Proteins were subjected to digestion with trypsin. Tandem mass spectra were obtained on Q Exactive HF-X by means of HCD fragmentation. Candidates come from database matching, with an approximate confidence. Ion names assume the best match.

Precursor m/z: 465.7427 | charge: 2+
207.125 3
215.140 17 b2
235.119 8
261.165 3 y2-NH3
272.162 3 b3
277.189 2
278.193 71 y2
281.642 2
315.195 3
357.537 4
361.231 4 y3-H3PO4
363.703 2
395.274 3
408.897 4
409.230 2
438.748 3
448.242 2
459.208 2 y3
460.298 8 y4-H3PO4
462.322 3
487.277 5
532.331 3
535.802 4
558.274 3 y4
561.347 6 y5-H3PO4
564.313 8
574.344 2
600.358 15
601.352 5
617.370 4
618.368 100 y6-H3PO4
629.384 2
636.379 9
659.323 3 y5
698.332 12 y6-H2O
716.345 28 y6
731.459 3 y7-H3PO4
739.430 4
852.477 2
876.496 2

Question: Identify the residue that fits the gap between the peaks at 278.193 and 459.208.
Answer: The spacing of 181.015 matches threonine (T) with phosphorylation, whose residue mass is 181.014.

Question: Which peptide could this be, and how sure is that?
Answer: TLGTVT(ph)PR(+6) (prob. 99%)

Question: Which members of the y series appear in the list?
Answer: y2, y3, y4, y5 and y6.